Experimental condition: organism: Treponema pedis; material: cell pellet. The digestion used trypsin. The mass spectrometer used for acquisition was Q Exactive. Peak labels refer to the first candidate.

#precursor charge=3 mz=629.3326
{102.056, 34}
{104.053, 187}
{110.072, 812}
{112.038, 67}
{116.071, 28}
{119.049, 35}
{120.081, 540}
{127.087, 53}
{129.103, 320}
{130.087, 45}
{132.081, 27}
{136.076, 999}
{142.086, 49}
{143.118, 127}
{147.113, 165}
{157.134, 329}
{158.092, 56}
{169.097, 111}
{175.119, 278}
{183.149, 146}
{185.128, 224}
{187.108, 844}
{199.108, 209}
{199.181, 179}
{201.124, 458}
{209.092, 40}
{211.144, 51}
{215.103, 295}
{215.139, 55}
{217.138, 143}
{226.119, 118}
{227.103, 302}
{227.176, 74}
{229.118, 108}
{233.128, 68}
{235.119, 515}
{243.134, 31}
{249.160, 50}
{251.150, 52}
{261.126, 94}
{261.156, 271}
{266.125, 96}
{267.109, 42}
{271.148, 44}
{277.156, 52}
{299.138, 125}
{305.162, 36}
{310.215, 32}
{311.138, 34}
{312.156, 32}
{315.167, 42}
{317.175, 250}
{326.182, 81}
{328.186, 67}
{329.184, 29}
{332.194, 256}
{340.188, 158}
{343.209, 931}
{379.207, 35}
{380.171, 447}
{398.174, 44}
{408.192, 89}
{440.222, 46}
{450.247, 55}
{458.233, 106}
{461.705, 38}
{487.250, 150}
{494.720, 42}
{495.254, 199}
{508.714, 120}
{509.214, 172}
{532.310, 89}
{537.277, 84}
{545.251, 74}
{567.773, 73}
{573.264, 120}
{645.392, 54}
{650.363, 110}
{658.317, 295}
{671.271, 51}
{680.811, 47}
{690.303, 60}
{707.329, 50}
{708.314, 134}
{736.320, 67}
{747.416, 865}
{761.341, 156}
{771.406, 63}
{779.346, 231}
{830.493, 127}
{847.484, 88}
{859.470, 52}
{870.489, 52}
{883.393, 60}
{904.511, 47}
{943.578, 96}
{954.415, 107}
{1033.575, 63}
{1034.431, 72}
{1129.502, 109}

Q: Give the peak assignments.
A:
ion	m/z
imm. H	110.072
imm. F	120.081
imm. Y	136.076
y1-NH3	158.092
y1	175.119
a2	187.108
b2	215.103
y3-NH3	326.182
b3	328.186
y3	343.209
int. IHQ	379.207
y4-H2O	440.222
int. HQIA	450.247
y4	458.233
y5	573.264
y11-NH3++	658.317
y6	736.320
y7	883.393
y8	954.415

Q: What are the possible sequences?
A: DVLLIHQIAFYDDPAR, probability 99%
Probable co-eluting peptide: HPYFYAPELLYYANK (3+), giving y1 147.113, b2 235.119, y2 261.156, y3 332.194, y4 495.254, b4 545.251, b5 708.314, y6 771.406, b6 779.346